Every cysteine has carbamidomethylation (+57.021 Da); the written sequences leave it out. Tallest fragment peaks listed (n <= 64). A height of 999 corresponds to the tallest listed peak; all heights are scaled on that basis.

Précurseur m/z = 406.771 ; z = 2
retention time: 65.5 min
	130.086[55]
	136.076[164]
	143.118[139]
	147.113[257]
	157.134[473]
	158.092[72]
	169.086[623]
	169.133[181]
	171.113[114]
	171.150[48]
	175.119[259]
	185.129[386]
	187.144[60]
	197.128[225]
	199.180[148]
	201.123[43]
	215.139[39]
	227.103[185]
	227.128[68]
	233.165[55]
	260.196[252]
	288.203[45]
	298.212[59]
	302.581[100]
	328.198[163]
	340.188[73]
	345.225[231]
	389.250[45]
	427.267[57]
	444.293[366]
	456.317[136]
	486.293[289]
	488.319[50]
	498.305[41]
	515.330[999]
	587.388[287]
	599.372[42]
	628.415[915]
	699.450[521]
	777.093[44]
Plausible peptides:
#1 LAIAVGIR 99%
Modified residues: none
Molecular formula: C37H69N11O9
Calculated monoisotopic mass: 811.5280 Da
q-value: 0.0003
Source protein: [fructose-bisphosphate aldolase]-lysine N-methyltransferase (KK1_041335, A0A151R4K2)
Residues: 432-439
Order taken from the database: none
Peak assignments:
internal AV-CO	143.118
a2	157.134
y1-NH3	158.092
internal AV	171.113
y1	175.119
b2	185.129
y2	288.203
b3	298.212
y3-NH3	328.198
y3	345.225
y4-NH3	427.267
y4	444.293
y5-NH3	498.305
y5	515.330
y6	628.415
y7	699.450

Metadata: The sample originates from Cajanus cajan. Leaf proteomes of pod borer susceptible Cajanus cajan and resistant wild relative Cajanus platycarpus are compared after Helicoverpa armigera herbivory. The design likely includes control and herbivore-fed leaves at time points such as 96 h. The sample: material: leaf. Digestion protease: trypsin. Measurements were performed with Q Exactive HF as the instrument.